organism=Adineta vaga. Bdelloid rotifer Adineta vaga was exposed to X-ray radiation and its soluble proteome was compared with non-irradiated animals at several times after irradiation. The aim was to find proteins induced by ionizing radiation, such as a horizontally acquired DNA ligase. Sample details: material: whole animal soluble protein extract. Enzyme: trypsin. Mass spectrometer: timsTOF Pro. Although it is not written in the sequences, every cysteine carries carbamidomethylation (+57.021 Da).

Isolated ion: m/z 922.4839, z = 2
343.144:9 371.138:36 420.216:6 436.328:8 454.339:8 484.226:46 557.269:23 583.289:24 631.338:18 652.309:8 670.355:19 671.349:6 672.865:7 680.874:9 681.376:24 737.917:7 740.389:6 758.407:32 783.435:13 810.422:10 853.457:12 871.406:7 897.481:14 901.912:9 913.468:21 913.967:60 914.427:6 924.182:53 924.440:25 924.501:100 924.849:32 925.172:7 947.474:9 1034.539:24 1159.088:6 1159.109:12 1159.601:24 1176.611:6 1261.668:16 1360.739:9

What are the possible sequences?
[Gln->pyro-Glu]-QGMALVNIHNILHEGSK (confident, 99%)

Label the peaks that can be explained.
343.144 -> a4, 371.138 -> b4, 420.216 -> y4, 484.226 -> b5, 557.269 -> y5, 583.289 -> b6, 631.338 -> y11++, 670.355 -> y6, 680.874 -> y12++, 783.435 -> y7, 810.422 -> b8, 897.481 -> y8, 913.468 -> prec-H2O++, 913.967 -> prec-NH3++, 947.474 -> b9, 1034.539 -> y9, 1261.668 -> y11, 1360.739 -> y12

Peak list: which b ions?
b4, b5, b6, b8 and b9.